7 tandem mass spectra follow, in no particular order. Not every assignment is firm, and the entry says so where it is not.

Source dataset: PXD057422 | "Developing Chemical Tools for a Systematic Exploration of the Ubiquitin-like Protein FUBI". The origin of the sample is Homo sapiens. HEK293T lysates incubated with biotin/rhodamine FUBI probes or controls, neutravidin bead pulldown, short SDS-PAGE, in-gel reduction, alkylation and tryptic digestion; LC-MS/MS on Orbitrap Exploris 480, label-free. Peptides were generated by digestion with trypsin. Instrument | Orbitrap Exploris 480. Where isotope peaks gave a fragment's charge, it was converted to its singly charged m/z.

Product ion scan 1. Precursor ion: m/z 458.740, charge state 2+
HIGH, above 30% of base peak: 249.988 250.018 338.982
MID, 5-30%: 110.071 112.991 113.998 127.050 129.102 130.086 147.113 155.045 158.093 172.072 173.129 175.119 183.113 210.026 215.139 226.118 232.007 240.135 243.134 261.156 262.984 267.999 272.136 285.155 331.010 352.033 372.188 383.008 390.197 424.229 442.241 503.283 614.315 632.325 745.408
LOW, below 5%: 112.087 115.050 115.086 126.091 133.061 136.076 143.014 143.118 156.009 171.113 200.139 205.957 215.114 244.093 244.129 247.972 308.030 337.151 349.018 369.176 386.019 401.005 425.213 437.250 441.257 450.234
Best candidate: GNIELENK
Confidence: confident
Also possible: none
Cleavages seen: 6 of 7
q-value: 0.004
Source protein: Ubiquitin carboxyl-terminal hydrolase 16 (USP16, Q9Y5T5)
Taxon: Homo sapiens
Neutral mass: 915.465 Da
Peak annotations: b2 172.072, y4 503.283, y5 632.325, y1-H2O 129.102, y2 261.156, y5-H2O 614.315, y3-H2O 372.188, b2-NH3 155.045, y6 745.408, y1 147.113, y3 390.197, b3 285.155, y1-NH3 130.086, y2-NH3 244.129

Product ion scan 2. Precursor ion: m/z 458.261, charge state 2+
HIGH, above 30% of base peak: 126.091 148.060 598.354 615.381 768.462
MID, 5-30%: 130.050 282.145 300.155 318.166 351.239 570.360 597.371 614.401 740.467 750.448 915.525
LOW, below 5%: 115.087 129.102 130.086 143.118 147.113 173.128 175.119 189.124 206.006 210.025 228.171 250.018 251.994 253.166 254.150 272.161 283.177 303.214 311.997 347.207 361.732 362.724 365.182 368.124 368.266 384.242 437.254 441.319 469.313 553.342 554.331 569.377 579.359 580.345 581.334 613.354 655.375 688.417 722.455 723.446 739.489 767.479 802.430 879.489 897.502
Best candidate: no confident match
Neutral mass: 914.507 Da

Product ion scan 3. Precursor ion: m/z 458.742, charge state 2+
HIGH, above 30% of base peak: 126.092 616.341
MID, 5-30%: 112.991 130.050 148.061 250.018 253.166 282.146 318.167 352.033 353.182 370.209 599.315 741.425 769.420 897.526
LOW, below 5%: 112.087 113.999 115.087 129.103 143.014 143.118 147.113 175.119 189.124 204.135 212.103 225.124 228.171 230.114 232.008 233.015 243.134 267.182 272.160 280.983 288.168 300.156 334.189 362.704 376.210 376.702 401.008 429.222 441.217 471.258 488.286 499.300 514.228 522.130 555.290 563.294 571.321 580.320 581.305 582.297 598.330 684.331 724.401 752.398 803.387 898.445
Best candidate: LSAQAQVAE
Confidence: fairly confident
Also possible: none
Cleavages seen: 5 of 8
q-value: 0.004
Source protein: GTPase-activating protein and VPS9 domain-containing protein 1 (GAPVD1, Q14C86)
Taxon: Homo sapiens
Neutral mass: 915.469 Da
Peak annotations: b6 599.315, y1 148.061, b8 769.420, y3 318.167, AQVA internal 370.209, y1-H2O 130.050, a8 741.425, b6-H2O 581.305, a6 571.321, y3-H2O 300.156, b5 471.258, b8-NH3 752.398, b3 272.160, y8 803.387

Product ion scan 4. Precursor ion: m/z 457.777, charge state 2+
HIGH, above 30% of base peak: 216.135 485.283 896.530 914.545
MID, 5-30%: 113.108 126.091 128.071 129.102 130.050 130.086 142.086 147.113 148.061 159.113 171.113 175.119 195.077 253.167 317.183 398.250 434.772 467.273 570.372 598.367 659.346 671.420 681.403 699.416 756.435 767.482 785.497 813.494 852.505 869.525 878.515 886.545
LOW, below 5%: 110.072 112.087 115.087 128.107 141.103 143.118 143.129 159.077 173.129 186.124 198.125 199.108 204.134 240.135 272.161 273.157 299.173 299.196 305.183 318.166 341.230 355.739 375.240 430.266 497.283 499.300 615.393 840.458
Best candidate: unknown
Neutral mass: 913.539 Da

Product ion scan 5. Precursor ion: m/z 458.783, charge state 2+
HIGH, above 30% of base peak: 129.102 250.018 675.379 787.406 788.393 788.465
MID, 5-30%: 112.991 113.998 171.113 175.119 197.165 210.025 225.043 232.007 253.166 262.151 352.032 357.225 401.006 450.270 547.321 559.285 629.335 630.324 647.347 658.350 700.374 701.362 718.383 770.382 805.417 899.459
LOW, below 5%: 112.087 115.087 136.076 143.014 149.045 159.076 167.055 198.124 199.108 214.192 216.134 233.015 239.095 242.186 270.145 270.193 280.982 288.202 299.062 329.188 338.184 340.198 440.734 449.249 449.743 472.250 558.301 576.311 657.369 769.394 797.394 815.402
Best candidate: KSKSPTLR
Confidence: doubtful
Also possible: KSATLQLR (doubtful)
Neutral mass: 915.551 Da
Peak annotations (first sequence): y7 788.465, y1 175.119, precursor-NH3^2+ 450.270, b2-H2O 198.124, y2-H2O 270.193, b2 216.134, imm. R-NH3 112.087, y2 288.202, b2-NH3 199.108

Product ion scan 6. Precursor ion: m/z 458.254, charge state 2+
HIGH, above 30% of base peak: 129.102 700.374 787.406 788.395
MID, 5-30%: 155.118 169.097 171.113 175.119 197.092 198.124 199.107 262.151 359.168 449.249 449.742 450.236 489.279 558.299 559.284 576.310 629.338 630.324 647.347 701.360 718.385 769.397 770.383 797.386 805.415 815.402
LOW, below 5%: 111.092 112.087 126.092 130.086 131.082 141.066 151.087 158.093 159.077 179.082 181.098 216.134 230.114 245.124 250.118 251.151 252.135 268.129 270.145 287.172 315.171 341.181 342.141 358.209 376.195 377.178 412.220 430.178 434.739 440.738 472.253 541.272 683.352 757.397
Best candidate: KYARVEK with a sodium ion in place of a proton (+21.982 Da); the site is not settled
Confidence: doubtful
Also possible: KGRDTGPGK (doubtful)
Neutral mass: 914.493 Da
Peak annotations (first sequence): y1-H2O 129.102, y6 787.406, y6-NH3 770.383, precursor-NH3^2+ 449.742, b6 769.397, precursor-H2O^2+ 449.249, b6-H2O^2+ 376.195, imm. R-NH3 112.087, b4-H2O^2+ 251.151, y1-NH3 130.086

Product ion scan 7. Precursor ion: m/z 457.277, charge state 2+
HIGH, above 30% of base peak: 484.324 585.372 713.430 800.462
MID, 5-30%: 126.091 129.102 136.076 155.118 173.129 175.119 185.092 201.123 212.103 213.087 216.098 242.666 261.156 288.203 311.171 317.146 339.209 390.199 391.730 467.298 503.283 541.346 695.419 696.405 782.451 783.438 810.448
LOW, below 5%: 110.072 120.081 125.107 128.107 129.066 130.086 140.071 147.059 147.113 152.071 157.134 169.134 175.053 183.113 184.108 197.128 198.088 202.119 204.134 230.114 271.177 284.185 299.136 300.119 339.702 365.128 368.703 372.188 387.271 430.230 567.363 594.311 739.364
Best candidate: LSQTPVLR
Confidence: confident
Also possible: none
Cleavages seen: 7 of 7
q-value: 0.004
Source protein: Ubiquitin carboxyl-terminal hydrolase 16 (USP16, Q9Y5T5)
Taxon: Homo sapiens
Neutral mass: 912.539 Da
Peak annotations: y4 484.324, y7 800.462, y5 585.372, y6 713.430, y6-H2O 695.419, a2 173.129, y1 175.119, y4^2+ 242.666, b2 201.123, y6-NH3 696.405, y7-H2O 782.451, y7-NH3 783.438, SQ internal 216.098, y4-NH3 467.298, y2 288.203, b3-H2O 311.171, y7-H2O^2+ 391.730, QT-H2O internal 212.103, SQT internal 317.146, y3 387.271, y2-NH3 271.177, QT internal 230.114, b2-H2O 183.113, QT-CO internal 202.119, y5-H2O 567.363, PV-CO internal 169.134, y5-H2O^2+ 284.185, b4 430.230, SQ-H2O internal 198.088, PV internal 197.128, SQT-H2O internal 299.136